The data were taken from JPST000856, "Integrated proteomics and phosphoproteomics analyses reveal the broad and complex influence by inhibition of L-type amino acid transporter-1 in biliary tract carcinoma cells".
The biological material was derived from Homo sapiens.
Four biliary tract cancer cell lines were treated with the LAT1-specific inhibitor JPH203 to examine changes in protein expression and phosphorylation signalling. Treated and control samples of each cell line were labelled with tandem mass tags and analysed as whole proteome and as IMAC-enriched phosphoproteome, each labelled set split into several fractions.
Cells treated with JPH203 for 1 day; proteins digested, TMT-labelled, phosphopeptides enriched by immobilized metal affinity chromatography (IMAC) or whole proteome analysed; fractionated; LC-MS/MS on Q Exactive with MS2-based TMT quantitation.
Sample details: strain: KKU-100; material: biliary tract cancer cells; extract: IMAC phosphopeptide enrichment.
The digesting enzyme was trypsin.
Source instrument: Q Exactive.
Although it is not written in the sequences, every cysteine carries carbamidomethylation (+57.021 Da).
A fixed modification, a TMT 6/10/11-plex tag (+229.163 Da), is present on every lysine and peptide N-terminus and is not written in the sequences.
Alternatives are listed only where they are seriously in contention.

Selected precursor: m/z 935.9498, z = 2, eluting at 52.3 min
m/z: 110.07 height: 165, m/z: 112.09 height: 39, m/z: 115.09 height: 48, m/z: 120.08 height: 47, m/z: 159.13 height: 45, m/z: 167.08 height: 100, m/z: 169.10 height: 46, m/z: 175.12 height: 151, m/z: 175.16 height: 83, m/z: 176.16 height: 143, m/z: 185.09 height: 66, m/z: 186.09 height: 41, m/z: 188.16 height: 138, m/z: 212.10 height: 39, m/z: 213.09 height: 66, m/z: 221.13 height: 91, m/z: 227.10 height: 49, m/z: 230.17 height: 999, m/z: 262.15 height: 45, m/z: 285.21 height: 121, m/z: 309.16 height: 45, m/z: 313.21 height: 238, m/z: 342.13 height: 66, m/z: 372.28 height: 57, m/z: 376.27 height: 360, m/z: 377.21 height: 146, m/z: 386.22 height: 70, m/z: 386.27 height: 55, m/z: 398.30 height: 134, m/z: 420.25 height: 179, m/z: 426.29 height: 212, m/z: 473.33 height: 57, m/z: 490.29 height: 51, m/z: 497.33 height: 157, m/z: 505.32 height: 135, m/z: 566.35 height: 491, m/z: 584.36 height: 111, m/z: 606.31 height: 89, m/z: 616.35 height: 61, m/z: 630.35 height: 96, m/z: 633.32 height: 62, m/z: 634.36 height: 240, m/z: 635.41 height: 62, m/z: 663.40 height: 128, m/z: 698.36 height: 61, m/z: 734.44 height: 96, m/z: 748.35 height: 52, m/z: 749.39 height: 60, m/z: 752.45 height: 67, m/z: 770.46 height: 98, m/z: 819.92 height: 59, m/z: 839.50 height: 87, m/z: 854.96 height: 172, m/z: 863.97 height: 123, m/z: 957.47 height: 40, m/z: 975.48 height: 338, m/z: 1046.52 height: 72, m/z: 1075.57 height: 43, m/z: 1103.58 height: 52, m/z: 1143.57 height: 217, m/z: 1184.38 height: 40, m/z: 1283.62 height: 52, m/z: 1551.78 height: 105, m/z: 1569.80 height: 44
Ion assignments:
m/z 230.17: cleaved tag
m/z 342.13: internal PED
m/z 376.27: y1
m/z 377.21: b1
m/z 426.29: b2-CH4SO
m/z 490.29: b2
m/z 497.33: b3-CH4SO
m/z 505.32: y2
m/z 616.35: y3-H2O
m/z 630.35: b4-H3PO4
m/z 634.36: y3
m/z 749.39: y4
m/z 957.47: y6-H2O
m/z 975.48: y6
m/z 1046.52: y7
m/z 1143.57: y8
m/z 1283.62: y10-H3PO4
Rank 1: M(ox)LAS(ph)PAPEDEEK
Assignment confidence: 99%
Could also be: n/a
Modified residues: oxidation on M1 and phosphorylation on S4; Chemical formula: C71[13C]8H130N15[15N]2O30PS; Monoisotopic mass: 1869.8837 Da; Mass error: +0.7 ppm; Explained intensity: 43%; From protein: TBC1 domain family member 16 (TBC1D16, Q8TBP0); Position in protein: 152-163; Observed mass: 1869.885 Da